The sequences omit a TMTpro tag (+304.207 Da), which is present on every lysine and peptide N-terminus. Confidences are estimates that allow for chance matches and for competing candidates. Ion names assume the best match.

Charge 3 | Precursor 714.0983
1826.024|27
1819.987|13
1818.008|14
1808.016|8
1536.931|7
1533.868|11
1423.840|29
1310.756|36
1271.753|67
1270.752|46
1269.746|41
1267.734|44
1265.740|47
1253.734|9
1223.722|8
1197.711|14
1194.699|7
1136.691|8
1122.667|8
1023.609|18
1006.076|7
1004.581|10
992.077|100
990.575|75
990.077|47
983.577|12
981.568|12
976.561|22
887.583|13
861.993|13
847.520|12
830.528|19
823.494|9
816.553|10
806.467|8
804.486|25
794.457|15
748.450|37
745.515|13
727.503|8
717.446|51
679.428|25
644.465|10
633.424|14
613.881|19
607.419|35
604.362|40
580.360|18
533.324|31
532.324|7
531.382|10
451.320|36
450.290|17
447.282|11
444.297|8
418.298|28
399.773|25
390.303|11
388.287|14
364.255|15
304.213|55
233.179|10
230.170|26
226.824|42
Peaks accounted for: y2 +KR at 607.419, y2(2+) at 304.213, y4 +TD at 823.494, y6 +SI at 1023.609, y7 +L at 1136.691, y8 +S at 1223.722, y9 +S at 1310.756, y10 +I at 1423.840, y11 +I at 1536.931, y12(2+) +A at 804.486, y13(2+) +D at 861.993, b1 +I at 418.298, b2 +D at 533.324, b3 +A at 604.362, b4 +I at 717.446, b5 +I at 830.528, b12 at 1533.868, y4-NH3 at 806.467, a1 at 390.303
Peptide call: IDAIISSLSITDKR
Reliability: high, 99%
Mods: only the fixed ones; Chemical formula: C82[13C]14H168N20[15N]4O29; Mass error: -1.4 ppm; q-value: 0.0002; Observed mass: 2139.273 Da

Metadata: Proteins were proteolysed with trypsin. Acquired on Orbitrap Fusion Lumos.